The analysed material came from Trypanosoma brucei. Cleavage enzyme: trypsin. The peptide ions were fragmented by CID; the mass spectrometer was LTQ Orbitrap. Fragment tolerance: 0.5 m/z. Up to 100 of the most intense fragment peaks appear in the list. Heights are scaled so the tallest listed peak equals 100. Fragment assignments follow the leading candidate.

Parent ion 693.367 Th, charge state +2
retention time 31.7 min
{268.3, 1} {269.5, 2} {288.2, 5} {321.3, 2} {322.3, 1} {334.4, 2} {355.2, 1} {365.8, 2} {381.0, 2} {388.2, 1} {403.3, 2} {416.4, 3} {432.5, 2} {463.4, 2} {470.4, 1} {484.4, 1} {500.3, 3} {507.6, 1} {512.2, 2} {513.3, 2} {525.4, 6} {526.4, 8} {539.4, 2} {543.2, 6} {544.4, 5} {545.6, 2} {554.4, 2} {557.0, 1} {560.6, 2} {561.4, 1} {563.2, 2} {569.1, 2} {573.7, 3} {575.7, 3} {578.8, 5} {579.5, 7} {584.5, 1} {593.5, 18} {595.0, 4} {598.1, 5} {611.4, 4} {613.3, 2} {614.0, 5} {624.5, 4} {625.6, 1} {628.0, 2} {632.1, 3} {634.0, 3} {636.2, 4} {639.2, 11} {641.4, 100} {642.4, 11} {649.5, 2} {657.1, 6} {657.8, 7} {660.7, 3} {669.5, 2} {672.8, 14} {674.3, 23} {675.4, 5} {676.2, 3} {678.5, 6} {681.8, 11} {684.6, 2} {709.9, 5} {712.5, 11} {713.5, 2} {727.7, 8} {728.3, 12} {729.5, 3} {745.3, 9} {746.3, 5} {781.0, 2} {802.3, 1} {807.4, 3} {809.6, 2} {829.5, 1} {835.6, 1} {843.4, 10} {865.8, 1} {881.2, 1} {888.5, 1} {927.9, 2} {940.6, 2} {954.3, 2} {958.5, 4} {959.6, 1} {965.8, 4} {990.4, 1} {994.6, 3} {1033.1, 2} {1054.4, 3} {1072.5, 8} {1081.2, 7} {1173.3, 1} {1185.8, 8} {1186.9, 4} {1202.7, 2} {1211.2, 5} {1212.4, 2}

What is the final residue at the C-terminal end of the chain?
Arginine (R)

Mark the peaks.
288.2 = y2 +LR; 416.4 = y3 +Q; 641.4 = y5 +PQ; 712.5 = y6 +A; 843.4 = y7 +M; 958.5 = y8 +D; 1072.5 = y9 +N; 1185.8 = y10 +L; 593.5 = y10 2+; 543.2 = b5; 674.3 = b6 +M; 745.3 = b7 +A; 525.4 = b5-H2O; 728.3 = b7-NH3; 642.4 = y5 M+1; 675.4 = b6 M+1; 713.5 = y6 M+1; 729.5 = b7-NH3 M+1; 746.3 = b7 M+1; 959.6 = y8 M+1; 1186.9 = y10 M+1

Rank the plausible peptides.
SILNDMAPQQLR (confident)

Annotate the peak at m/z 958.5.
The annotation at m/z 958.5 is y8, which stands for the last 8 residues (DMAPQQLR), charge 1+.

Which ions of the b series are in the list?
b5, b6 and b7.

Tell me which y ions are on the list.
y2, y3, y5, y6, y7, y8, y9 and y10.

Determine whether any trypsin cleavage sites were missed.
The peptide contains none.